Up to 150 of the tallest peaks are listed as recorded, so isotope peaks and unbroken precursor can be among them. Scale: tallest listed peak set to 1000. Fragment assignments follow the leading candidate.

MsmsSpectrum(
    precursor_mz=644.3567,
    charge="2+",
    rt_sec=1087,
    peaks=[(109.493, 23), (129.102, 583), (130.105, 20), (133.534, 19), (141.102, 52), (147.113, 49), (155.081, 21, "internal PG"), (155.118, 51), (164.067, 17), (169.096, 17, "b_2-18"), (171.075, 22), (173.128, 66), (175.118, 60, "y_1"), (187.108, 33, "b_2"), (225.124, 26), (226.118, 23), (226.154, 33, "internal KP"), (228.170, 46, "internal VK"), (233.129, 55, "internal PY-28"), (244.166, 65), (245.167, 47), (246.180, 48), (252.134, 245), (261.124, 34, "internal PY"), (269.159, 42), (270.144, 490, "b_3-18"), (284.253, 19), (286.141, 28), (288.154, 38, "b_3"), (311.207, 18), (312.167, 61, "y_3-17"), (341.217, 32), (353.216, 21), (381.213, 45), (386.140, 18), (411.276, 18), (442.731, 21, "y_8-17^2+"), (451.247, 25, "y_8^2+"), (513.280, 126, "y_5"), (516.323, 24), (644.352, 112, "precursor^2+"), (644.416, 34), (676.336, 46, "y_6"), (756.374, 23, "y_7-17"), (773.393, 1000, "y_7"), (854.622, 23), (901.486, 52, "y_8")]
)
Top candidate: VSTVKPYPSPGR
Probability correct: 99%
Theoretical neutral mass: 1286.6983 Da | Intensity explained: 58% | Bonds covered: 7 of 11 | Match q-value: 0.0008 | Source protein: Carbamoyl phosphate synthase small chain (carA, A0A0B6ATS9) | Order not shown by the fragments: V1-S2, P8-G11

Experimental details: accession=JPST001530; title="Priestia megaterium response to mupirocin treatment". Sample source (organism): Priestia megaterium NBRC 15308 = ATCC 14581. Sample details: strain: NBRC 15308 (ATCC 14581). Peptides were generated by digestion with trypsin. Instrument of acquisition: Q Exactive.